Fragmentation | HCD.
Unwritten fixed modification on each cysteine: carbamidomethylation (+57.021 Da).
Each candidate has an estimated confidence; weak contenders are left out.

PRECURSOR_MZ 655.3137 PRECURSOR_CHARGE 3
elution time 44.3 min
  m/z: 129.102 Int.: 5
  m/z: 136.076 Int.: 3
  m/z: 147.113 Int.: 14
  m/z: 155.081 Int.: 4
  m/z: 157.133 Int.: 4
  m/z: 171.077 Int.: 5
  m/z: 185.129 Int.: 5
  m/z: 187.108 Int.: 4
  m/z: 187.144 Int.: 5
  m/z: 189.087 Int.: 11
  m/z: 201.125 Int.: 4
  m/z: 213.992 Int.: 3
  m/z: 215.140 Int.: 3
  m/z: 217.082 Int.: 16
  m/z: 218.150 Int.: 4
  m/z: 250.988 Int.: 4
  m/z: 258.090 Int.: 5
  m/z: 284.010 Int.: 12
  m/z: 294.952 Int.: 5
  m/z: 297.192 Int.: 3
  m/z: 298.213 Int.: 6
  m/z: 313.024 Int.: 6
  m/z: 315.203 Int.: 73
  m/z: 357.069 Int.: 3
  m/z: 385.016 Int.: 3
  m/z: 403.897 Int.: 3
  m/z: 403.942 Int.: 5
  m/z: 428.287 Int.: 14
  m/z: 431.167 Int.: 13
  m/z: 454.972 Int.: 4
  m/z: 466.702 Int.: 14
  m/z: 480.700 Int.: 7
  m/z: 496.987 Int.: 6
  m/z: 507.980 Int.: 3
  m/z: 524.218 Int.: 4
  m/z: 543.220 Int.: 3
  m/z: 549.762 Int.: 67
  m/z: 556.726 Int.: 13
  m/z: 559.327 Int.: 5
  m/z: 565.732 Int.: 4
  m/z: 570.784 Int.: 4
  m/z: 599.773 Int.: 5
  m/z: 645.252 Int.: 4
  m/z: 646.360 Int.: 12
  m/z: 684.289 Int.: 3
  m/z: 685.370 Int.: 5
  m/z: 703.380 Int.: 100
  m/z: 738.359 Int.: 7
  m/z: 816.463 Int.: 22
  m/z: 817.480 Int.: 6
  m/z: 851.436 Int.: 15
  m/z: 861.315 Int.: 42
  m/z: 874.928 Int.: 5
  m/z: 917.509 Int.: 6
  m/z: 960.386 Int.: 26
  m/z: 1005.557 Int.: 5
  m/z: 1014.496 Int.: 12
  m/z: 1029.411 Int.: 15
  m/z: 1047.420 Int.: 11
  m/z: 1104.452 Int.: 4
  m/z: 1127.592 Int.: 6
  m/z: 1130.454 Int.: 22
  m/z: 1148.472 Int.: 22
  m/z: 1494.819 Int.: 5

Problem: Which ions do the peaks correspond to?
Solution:
ion	m/z
y1-H2O	129.102
y1	147.113
internal VS	187.108
internal TL-CO	187.144
a2	189.087
y2-NH3	201.125
internal TL	215.140
b2	217.082
y2	218.150
y3-H2O	297.192
y3	315.203
y4	428.287
b7++	431.167
b8++	480.700
b9++	524.218
y5	559.327
b10-H2O++	565.732
y6	646.360
y7-H2O	685.370
y7	703.380
y8	816.463
b7	861.315
y9	917.509
b8	960.386
b9-H2O	1029.411
b9	1047.420
b10-H2O	1130.454
b10	1148.472

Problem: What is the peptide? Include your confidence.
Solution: SEEERDDVSTLGSMLPAK
Confidence: very strong

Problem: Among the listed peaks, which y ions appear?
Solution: y1, y2, y3, y4, y5, y6, y7, y8 and y9.